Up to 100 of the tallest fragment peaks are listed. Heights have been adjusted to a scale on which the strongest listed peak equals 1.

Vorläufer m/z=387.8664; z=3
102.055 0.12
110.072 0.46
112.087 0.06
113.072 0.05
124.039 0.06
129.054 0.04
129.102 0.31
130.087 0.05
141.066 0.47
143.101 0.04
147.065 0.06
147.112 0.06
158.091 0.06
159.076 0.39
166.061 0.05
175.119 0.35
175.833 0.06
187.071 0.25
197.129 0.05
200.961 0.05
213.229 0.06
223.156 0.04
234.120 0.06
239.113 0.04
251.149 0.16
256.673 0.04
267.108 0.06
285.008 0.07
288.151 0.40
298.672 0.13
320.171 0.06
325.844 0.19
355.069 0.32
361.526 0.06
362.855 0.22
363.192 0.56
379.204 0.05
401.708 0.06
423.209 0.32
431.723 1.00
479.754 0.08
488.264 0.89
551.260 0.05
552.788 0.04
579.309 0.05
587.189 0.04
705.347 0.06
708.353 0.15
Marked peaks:
102.055  imm(E)
110.072  imm(H)
112.087  imm(R-NH3)
158.091  y1-NH3
159.076  a2
175.119  y1
187.071  b2
223.156  internal-LH-CO
239.113  internal-HE-CO
251.149  internal-LH
267.108  internal-HE
288.151  y6(3+)
298.672  y4(2+)
325.844  y7(3+)
363.192  y5(2+)
423.209  y6-NH3(2+)
431.723  y6(2+)
479.754  y7-NH3(2+)
488.264  y7(2+)
552.788  y8(2+)
579.309  y4-NH3
708.353  y5-NH3
Possible sequences:
#1 GELHEQHRR 0.99
PTMs: none; Calculated mass: 1160.5799 Da; Matched intensity: 70%; Bonds covered: 6 of 8; Order taken from the database: Q6-R8

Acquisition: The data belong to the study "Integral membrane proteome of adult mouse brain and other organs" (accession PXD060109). Sampled organism(s): Mus musculus. Experimental condition: genotype: wild type; material: bladder; extract: integral membrane fraction (carbonate-extracted); time: adult. The protease here was trypsin.